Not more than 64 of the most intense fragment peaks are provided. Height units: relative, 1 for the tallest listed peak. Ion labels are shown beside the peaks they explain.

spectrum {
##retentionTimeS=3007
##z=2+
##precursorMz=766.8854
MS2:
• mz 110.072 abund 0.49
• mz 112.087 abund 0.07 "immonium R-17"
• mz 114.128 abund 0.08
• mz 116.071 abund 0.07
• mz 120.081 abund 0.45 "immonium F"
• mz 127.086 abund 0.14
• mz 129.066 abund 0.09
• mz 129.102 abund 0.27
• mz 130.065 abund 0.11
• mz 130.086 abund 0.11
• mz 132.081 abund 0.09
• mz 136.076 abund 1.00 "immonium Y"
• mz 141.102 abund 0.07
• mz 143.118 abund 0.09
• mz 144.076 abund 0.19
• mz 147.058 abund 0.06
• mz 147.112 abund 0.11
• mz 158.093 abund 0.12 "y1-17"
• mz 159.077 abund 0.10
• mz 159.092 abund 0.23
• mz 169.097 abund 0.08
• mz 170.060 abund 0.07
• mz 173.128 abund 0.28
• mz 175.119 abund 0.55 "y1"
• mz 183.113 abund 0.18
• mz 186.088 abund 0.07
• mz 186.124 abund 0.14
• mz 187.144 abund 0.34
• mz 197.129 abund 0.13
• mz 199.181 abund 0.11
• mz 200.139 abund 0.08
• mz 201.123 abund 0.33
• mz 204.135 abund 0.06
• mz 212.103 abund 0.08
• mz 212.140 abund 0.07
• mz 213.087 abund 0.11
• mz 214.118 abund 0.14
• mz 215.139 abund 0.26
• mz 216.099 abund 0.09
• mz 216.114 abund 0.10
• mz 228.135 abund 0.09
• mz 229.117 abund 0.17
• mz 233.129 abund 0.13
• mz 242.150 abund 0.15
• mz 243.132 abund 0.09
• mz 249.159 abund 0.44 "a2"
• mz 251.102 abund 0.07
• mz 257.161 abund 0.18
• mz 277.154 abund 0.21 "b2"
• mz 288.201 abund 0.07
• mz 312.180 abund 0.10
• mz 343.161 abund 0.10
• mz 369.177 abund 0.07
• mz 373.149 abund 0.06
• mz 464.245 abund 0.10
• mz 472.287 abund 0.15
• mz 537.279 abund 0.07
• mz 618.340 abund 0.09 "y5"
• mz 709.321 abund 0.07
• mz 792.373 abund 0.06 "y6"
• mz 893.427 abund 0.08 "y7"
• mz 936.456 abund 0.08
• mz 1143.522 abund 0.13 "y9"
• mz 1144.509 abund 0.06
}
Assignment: LYISYTC[Propionamide]PFAQR, 0.90
PTMs: propionamide on C7 | Mass error: +4.5 ppm | Explained intensity: 32% | Cleavages seen: 6 of 11 | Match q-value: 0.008 | Precursor neutral mass: 1531.756 Da

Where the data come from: Enzyme: trypsin. Fragment ions were generated by HCD.